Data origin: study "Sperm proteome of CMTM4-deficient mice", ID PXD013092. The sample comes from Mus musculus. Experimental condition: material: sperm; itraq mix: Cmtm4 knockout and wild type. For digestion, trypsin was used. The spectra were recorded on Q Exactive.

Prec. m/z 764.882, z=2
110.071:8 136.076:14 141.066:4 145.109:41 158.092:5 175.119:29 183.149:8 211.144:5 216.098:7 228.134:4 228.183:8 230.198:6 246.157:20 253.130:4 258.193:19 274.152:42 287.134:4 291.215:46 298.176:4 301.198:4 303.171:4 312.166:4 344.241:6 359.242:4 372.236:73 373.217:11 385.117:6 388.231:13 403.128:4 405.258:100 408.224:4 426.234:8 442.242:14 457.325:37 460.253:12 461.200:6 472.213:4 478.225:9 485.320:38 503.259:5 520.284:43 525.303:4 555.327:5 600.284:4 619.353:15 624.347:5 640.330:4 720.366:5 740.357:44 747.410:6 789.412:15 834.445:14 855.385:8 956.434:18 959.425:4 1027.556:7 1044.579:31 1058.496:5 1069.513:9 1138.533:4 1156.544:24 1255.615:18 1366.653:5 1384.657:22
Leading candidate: (itraq4)-EVSLTDYVSSER [99%]
Modified residues: an iTRAQ 4-plex tag on the N-terminus | Theoretical neutral mass: 1527.7539 Da | Share of listed intensity explained: 37% | Bond coverage: 8 of 11 | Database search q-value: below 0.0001 | From protein: 85/88 kDa calcium-independent phospholipase A2 (Pla2g6, P97819) | Location: 26-37 | Neutral mass: 1527.749 Da | Residues the ladder does not order: Y7-V8, S9-E11
Ions assigned:
| m/z | ion |
|---|---|
| 175.12 | y1 |
| 478.23 | y4 |
| 740.36 | y6 |
| 855.39 | y7 |
| 956.43 | y8 |
| 1069.51 | y9 |
| 1156.54 | y10 |
| 1255.62 | y11 |
| 274.15 | b1 |
| 373.22 | b2 |
| 460.25 | b3 |
| 789.41 | b6 |
| 158.09 | y1-NH3 |
| 287.13 | y2-NH3 |
| 461.20 | y4-NH3 |
| 1138.53 | y10-H2O |
| 442.24 | b3-H2O |
| 555.33 | b4-H2O |
| 246.16 | a1 |
| 136.08 | immonium Y |
| 145.11 | intact tag |